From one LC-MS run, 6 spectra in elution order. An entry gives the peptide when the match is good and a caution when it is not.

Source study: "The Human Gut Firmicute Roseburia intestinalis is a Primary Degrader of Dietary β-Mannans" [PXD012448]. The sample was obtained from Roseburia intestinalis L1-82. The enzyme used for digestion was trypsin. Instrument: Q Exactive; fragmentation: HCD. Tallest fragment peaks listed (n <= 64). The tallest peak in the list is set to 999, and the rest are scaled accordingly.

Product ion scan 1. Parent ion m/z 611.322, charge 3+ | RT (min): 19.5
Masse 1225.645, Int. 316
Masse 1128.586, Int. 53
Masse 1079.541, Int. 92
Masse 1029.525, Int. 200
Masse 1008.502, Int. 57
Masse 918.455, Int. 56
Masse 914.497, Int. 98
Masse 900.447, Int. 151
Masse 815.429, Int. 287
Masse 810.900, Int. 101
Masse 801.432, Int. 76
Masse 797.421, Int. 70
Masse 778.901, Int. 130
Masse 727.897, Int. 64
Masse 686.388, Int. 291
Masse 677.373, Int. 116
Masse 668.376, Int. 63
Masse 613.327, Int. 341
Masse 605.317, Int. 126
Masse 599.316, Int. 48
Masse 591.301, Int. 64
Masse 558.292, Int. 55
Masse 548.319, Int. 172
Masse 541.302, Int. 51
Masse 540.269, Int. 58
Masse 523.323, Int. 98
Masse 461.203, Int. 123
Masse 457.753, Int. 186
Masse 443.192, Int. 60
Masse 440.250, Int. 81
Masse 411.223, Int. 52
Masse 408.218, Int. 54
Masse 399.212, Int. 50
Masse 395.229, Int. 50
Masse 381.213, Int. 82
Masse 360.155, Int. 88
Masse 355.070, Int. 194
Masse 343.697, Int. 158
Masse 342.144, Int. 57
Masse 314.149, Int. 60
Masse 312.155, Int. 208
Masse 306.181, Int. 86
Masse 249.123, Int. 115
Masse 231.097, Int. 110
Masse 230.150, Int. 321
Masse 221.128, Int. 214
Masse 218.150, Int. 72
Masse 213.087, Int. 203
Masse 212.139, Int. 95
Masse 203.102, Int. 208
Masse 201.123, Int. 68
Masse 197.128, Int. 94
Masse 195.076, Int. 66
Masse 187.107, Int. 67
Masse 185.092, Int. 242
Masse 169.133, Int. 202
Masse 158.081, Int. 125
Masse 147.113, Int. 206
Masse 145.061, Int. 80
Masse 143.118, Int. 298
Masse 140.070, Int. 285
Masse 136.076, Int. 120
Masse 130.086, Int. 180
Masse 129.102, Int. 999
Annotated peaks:
147.113	y1
218.150	y2
381.213	y3
523.323	y4
686.388	y5
343.697	y5^2+
815.429	y6
408.218	y6^2+
914.497	y7
457.753	y7^2+
1029.525	y8
1128.586	y9
1225.645	y10
613.327	y10^2+
677.373	y11^2+
727.897	y12^2+
801.432	y13^2+
231.097	b2
918.455	b8
129.102	y1-H2O
130.086	y1-NH3
201.123	y2-NH3
797.421	y6-H2O
399.212	y6-H2O^2+
213.087	b2-H2O
360.155	b3-H2O
461.203	b4-H2O
900.447	b8-H2O
203.102	a2
605.317	p-H2O^3+
169.133	internal-PV-CO
197.128	internal-PV
212.139	internal-TK-H2O
221.128	internal-TF-CO
230.150	internal-TK
249.123	internal-TF
306.181	internal-YK(me)
312.155	internal-PVD
411.223	internal-PVDV
440.250	internal-KPVD
540.269	internal-PVDVE
136.076	Y immonium
Peptide call: ETFTKPVDVEYK(me)YAK 90%
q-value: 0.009
Precursor neutral mass: 1830.944 Da
Stretches of unproven order: E1-T2

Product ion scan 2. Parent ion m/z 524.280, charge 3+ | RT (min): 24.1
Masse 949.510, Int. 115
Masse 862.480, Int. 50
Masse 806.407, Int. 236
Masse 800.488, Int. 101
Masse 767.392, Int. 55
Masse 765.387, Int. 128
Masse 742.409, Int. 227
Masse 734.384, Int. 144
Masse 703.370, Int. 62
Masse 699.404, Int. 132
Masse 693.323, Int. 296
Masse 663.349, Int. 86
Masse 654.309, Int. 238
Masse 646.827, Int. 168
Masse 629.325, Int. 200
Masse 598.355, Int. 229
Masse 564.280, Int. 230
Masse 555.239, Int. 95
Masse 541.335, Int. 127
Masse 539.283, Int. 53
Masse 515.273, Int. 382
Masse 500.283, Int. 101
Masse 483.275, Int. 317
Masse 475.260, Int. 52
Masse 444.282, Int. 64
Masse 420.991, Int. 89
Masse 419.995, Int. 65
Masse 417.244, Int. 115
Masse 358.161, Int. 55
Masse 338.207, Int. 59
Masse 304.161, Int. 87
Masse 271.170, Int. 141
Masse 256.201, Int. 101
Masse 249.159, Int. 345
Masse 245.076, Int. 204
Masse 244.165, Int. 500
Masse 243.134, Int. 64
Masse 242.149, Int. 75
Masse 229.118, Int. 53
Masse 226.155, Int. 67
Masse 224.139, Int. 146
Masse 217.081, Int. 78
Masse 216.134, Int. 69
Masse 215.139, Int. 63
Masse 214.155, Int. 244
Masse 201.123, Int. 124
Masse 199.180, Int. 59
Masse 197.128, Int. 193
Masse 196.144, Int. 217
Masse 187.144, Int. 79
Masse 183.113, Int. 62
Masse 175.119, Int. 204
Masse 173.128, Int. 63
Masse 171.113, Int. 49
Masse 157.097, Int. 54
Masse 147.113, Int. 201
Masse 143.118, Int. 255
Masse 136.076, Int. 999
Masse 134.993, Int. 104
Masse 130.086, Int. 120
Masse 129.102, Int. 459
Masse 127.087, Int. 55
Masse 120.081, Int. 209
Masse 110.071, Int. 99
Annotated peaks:
147.113	y1
564.280	y5
663.349	y6
734.384	y7
862.480	y8
949.510	y9
475.260	y9^2+
646.827	y12^2+
703.370	y13^2+
129.102	y1-H2O
130.086	y1-NH3
249.159	a2
358.161	internal-LDE
136.076	Y immonium
Peptide call: YLDEVSKAVGC(cam)TVK selected as M+2 90%
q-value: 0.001
Precursor neutral mass: 1569.818 Da (M+2 peak)
Stretches of unproven order: D3-V5, G10-V13

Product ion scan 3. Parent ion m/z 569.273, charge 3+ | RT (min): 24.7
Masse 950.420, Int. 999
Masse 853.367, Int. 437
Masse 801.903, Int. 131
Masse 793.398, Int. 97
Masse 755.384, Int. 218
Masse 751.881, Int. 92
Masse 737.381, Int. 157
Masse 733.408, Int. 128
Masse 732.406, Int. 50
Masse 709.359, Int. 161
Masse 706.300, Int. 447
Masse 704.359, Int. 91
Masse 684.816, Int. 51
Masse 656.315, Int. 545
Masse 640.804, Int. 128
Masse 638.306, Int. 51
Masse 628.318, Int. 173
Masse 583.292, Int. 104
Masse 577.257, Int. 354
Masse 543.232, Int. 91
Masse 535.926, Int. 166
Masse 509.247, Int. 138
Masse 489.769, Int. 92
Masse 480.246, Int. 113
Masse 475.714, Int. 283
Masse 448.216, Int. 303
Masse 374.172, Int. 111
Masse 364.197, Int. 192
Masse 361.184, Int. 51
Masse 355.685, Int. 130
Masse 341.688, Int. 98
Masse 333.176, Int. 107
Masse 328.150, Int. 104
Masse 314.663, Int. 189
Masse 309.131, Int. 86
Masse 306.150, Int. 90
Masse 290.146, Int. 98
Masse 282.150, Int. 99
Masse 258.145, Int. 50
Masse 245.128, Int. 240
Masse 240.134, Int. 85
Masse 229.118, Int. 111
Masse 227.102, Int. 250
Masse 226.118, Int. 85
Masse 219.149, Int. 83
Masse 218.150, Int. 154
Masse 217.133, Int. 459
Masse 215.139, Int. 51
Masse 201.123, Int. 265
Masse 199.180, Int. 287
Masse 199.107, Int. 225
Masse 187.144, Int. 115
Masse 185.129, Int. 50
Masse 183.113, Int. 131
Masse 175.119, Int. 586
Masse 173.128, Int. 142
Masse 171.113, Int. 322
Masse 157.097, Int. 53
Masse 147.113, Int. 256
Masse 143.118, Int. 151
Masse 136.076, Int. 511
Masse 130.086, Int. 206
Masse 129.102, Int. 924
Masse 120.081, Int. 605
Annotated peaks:
175.119	y1
290.146	y2
361.184	y3
448.216	y4
577.257	y5
706.300	y6
853.367	y7
950.420	y8
475.714	y8^2+
201.123	b2
509.247	b5
656.315	b6
755.384	b7
183.113	b2-H2O
638.306	b6-H2O
173.128	a2
628.318	a6
217.133	internal-PF-CO
245.128	internal-PF
309.131	internal-HGN
374.172	internal-PFE
120.081	F immonium
Peptide call: LSHGNFVPFEESADR selected as M+1 99%
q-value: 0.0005
Precursor neutral mass: 1704.797 Da (M+1 peak)
Stretches of unproven order: L1-S2, H3-N5

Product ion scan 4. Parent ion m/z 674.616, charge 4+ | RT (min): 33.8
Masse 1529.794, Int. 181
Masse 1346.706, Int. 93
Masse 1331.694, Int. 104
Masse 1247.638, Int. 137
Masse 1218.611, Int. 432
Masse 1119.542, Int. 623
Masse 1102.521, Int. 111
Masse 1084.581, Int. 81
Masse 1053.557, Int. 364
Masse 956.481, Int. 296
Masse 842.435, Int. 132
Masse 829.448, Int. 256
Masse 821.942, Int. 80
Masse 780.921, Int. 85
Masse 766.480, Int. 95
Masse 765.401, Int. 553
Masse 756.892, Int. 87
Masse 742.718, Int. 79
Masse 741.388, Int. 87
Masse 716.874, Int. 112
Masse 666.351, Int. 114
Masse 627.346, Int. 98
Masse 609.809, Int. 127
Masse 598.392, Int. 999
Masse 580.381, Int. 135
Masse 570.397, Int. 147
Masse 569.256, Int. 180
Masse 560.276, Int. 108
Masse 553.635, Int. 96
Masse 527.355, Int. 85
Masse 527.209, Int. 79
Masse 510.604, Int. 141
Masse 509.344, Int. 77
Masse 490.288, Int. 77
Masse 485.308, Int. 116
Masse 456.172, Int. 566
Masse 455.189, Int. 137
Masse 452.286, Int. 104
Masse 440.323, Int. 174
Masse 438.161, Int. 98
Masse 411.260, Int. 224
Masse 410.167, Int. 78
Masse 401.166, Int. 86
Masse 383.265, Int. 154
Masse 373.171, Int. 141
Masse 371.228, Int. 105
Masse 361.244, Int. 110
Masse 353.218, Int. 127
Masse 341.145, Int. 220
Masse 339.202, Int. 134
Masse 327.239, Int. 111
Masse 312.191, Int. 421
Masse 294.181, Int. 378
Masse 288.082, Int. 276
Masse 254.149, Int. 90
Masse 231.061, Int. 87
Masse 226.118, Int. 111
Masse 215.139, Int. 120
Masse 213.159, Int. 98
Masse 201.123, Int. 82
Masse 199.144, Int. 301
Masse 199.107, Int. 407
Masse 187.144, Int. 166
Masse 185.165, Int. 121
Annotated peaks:
361.244	y3
490.288	y4
627.346	y5
741.388	y6
842.435	y7
956.481	y8
1119.542	y9
560.276	y9^2+
1218.611	y10
609.809	y10^2+
1331.694	y11
666.351	y11^2+
716.874	y12^2+
1529.794	y13
765.401	y13^2+
510.604	y13^3+
821.942	y14^2+
327.239	b3
440.323	b4
527.355	b5
598.392	b6
766.480	b8
1053.557	b11
1102.521	y9-NH3
756.892	y13-NH3^2+
509.344	b5-H2O
580.381	b6-H2O
570.397	a6
185.165	internal-VI-CO
187.144	internal-TI-CO
199.107	internal-PT
199.144	internal-VV
201.123	internal-IS
213.159	internal-VI
215.139	internal-TI
226.118	internal-PAG
231.061	internal-N(deam)D
288.082	internal-GN(deam)D
294.181	internal-LPT-H2O
312.191	internal-LPT
341.145	internal-PAGN(deam)
371.228	internal-VISA
401.166	internal-GN(deam)DL
411.260	internal-PTIV
456.172	internal-PAGN(deam)D
569.256	internal-PAGN(deam)DL
Peptide call: KVVISAPAGN(deam)DLPTIVYNTNHETLK 95%
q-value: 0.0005
Precursor neutral mass: 2694.435 Da
Stretches of unproven order: K1-V3, P7-A8, G9-D11, T23-K25

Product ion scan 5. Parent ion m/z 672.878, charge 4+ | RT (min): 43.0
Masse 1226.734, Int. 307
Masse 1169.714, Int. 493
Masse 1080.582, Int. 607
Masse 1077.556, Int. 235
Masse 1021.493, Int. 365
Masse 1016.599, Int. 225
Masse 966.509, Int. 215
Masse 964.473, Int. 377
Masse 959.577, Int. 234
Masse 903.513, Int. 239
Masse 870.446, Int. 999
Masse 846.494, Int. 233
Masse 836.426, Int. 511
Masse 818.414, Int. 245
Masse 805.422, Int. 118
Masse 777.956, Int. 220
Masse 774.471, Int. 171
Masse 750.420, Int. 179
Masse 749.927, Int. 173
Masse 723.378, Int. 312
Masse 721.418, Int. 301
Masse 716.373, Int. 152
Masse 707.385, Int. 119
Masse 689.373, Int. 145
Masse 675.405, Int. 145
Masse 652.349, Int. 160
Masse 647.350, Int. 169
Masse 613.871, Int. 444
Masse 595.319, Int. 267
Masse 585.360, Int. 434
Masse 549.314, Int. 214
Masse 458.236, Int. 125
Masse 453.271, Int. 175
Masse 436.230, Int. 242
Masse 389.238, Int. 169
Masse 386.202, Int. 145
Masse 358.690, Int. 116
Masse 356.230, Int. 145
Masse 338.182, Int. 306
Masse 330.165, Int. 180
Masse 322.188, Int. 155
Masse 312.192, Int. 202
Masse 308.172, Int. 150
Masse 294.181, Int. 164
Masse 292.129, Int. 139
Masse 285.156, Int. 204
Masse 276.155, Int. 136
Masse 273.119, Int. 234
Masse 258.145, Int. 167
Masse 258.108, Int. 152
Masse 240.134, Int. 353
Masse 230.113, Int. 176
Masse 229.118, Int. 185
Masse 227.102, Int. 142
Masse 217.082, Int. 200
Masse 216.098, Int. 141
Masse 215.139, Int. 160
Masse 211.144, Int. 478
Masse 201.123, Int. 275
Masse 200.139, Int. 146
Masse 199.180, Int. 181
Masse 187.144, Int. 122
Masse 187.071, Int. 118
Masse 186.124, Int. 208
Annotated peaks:
276.155	y2
389.238	y3
846.494	y7
959.577	y8
1169.714	y10
585.360	y10^2+
721.418	y13^2+
777.956	y14^2+
356.230	b3
647.350	b5
805.422	b7
1021.493	b9
258.145	y2-H2O
240.134	b2-NH3
716.373	b6-H2O
358.690	b6-H2O^2+
273.119	internal-GNT
285.156	internal-IGN
294.181	internal-TPL-H2O
312.192	internal-TPL
330.165	internal-TDL
386.202	internal-IGNT
453.271	internal-PLLE
Peptide call: (cam)-AKVYQSATDLIGNTPLLEVTKLEK 20%; else AK(cam)VYQSATDLIGNTPLLEVTKLEK 15%; else something unlisted 65%
Precursor neutral mass: 2687.483 Da

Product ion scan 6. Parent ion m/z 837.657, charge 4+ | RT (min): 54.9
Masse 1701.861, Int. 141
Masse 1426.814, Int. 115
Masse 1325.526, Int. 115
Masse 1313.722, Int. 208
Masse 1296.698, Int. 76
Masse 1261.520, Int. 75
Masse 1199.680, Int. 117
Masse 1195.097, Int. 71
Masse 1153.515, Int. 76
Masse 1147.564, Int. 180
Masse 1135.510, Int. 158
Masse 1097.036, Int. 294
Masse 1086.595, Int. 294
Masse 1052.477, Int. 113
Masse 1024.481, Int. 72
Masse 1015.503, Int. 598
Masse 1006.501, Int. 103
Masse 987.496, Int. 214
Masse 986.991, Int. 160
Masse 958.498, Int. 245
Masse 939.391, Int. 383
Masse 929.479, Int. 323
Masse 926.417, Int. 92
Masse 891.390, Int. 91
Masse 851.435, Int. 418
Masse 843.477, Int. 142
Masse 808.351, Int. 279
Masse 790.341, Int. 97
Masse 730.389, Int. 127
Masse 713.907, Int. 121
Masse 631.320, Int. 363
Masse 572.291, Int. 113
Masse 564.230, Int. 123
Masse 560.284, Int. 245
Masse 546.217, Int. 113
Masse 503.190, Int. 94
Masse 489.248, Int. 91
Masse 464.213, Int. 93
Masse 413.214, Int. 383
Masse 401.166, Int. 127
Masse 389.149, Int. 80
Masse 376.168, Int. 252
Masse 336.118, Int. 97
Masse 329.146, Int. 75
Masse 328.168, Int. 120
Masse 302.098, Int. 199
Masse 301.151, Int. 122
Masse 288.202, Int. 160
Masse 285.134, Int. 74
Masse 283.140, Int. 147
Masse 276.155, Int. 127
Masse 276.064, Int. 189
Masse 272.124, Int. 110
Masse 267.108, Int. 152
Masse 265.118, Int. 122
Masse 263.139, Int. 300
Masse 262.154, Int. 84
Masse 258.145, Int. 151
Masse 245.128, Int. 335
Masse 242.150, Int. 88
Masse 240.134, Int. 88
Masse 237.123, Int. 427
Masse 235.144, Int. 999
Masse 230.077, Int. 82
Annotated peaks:
276.155	y2
413.214	y3
560.284	y4
631.320	y5
730.389	y6
843.477	y7
958.498	y8
1086.595	y9
1199.680	y10
1313.722	y11
1426.814	y12
713.907	y12^2+
1701.861	y14
851.435	y14^2+
929.479	y16^2+
986.991	y17^2+
1015.503	y18^2+
1097.036	y19^2+
1147.564	y20^2+
263.139	b2
564.230	b5
808.351	b7
939.391	b8
1052.477	b9
1153.515	b10
258.145	y2-H2O
1296.698	y11-NH3
1006.501	y18-H2O^2+
1195.097	y21-H2O^2+
245.128	b2-H2O
546.217	b5-H2O
790.341	b7-H2O
1135.510	b10-H2O
235.144	a2
1024.481	a9
230.077	internal-GDG
237.123	internal-TY-CO
265.118	internal-TY
267.108	internal-HE
272.124	internal-VGD
276.064	internal-C(cam)D
285.134	internal-FH
302.098	internal-GDE
329.146	internal-GDGV
336.118	internal-YGD
376.168	internal-PFM
389.149	internal-C(cam)DI
401.166	internal-VGDE
503.190	internal-C(cam)DIN
987.496	y17^2+ M+1
Peptide call: YVGDEPFMLTYGDGVC(cam)DINIKDLVAFHEK selected as M+2 99%
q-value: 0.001
Precursor neutral mass: 3346.599 Da (M+2 peak)
Stretches of unproven order: Y1-V2, G3-E5, P6-F7, G14-V15, C16-D17, E28-K29